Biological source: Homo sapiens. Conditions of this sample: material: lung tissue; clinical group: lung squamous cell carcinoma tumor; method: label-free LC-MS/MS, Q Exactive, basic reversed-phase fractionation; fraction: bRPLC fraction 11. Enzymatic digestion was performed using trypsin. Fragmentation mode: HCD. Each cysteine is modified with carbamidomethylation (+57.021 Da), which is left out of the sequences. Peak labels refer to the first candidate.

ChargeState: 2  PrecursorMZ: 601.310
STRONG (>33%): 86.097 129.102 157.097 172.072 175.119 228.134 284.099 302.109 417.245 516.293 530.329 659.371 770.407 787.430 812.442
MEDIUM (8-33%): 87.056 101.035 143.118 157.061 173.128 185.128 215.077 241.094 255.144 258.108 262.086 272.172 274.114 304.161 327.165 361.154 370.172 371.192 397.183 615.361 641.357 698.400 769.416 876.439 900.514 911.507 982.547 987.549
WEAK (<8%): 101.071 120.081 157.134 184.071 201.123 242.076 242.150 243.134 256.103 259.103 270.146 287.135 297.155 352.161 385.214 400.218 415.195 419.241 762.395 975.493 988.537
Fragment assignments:
m/z 175.119: y1 +R
m/z 304.161: y2 +E
m/z 417.245: y3 +L
m/z 530.329: y4 +I
m/z 659.371: y5 +E
m/z 787.430: y6 +Q
m/z 900.514: y7 +L
m/z 987.549: y8 +S
m/z 101.035: b1 +(+43.01)-G
m/z 215.077: b2 +N
m/z 302.109: b3 +S
m/z 415.195: b4 +L
m/z 287.135: y2-NH3
m/z 400.218: y3-NH3
m/z 641.357: y5-H2O
m/z 769.416: y6-H2O
m/z 770.407: y6-NH3
m/z 385.214: y6-H2O++
m/z 284.099: b3-H2O
m/z 397.183: b4-H2O
m/z 274.114: a3
m/z 173.128: internal SL-CO
m/z 201.123: internal SL
m/z 242.150: internal LQ
m/z 243.134: internal EI
m/z 258.108: internal QE
m/z 371.192: internal LQE
m/z 86.097: imm L/I
m/z 87.056: imm N
m/z 101.071: imm Q
Call: (+43.01)-GNSLQEILER - 99%
Mods: carbamylation on the N-terminus
Chemical formula: C49H84N16O19
Explained intensity: 55%
Bonds covered: 9 of 9
Taxon: Homo sapiens